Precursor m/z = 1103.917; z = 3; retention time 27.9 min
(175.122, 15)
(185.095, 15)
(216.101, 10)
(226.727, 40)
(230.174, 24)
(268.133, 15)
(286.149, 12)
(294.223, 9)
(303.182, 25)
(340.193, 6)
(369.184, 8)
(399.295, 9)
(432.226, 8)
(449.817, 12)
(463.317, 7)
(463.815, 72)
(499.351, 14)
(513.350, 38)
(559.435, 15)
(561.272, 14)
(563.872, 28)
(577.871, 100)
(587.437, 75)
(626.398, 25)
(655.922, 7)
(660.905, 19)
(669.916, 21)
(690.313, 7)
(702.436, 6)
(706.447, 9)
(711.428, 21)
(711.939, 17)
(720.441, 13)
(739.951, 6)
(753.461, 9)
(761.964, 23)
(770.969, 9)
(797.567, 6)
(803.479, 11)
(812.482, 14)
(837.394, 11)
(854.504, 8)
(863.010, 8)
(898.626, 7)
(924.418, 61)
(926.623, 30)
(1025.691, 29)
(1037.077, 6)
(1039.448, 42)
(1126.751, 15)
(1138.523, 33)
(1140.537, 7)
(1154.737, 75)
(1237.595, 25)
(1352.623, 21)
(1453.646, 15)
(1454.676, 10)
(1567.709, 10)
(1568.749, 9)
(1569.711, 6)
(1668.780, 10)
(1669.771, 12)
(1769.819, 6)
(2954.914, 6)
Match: (tmt)-K(tmt)PLEVEPSTTTTNTDVVDSFEEEQR
Probability: 99%
Elemental formula: C136[13C]8H231N33[15N]2O53
Intensity explained: 84%
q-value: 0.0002
Neutral mass: 3308.729 Da
Order not fixed by the main ion series: P2-L3
Assigned peaks:
y1 175.122
internal PS 185.095
internal TN 216.101
tag ion 230.174
internal PST-H2O 268.133
internal PST 286.149
b1 2+ 294.223
y2 303.182
internal PLE 340.193
b3 2+ 399.295
y3 432.226
b4 2+ 463.815
b5 2+ 513.350
a1 559.435
y4 561.272
b6 2+ 577.871
b1 587.437
b7 2+ 626.398
b8-H2O 2+ 660.905
b8 2+ 669.916
y5 690.313
b9-H2O 2+ 711.428
b9-NH3 2+ 711.939
b9 2+ 720.441
b10-H2O 2+ 761.964
b10 2+ 770.969
b3 797.567
b11-H2O 2+ 812.482
y6 837.394
b12-H2O 2+ 863.010
a4 898.626
y7 924.418
b4 926.623
b5 1025.691
b15 2+ 1037.077
y8 1039.448
a6 1126.751
y9 1138.523
b6 1154.737
y10 1237.595
y11 1352.623
y12 1453.646
y13 1567.709
y14 1668.780
y14 isotope 1669.771
y15 1769.819

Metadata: This sample is of Arabidopsis thaliana origin. Recorded for this sample: material: whole seedlings. The digest was prepared with trypsin. The instrument in this experiment was Q Exactive; ions were fragmented by HCD.